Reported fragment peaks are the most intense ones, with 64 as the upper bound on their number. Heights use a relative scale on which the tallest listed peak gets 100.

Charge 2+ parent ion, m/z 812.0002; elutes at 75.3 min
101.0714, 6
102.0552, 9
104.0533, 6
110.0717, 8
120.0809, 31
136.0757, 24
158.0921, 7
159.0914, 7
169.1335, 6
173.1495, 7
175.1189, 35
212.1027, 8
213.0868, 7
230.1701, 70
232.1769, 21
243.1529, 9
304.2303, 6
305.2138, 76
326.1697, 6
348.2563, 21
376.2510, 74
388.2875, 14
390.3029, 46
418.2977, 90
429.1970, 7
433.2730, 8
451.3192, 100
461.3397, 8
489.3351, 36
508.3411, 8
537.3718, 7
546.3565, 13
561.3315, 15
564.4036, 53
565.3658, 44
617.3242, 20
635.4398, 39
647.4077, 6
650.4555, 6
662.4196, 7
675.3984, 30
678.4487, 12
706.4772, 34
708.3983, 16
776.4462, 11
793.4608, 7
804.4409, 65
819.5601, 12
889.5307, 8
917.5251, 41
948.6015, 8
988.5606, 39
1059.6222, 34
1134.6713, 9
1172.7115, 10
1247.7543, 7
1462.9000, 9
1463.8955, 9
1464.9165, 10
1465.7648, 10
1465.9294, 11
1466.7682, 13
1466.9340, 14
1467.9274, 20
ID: [+304.2071]-ALGEEIAALK[+304.2071] (confidence 0.99)
Chemical formula: C61[13C]14H129N13[15N]4O21
Precursor error: -2.6 ppm
Explained intensity: 50%
Precursor neutral mass: 1621.986 Da
Order taken from the database: none
Labelled peaks:
| m/z | ion |
|---|---|
| 102.0552 | imm. E |
| 305.2138 | tag ion |
| 348.2563 | a1 |
| 376.2510 | b1 |
| 429.1970 | internal LGEE |
| 451.3192 | y1 |
| 461.3397 | a2 |
| 489.3351 | b2 |
| 546.3565 | b3 |
| 564.4036 | y2 |
| 635.4398 | y3 |
| 647.4077 | a4 |
| 675.3984 | b4 |
| 706.4772 | y4 |
| 776.4462 | a5 |
| 804.4409 | b5 |
| 819.5601 | y5 |
| 889.5307 | a6 |
| 917.5251 | b6 |
| 948.6015 | y6 |
| 988.5606 | b7 |
| 1134.6713 | y8 |
| 1247.7543 | y9 |

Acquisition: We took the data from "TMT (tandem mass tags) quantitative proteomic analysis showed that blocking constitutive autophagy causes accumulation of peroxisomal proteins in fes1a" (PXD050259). Source species: Arabidopsis thaliana. Sample details: material: seedlings; medium: MS solid medium. Digested with trypsin. Setup: Q Exactive HF, HCD.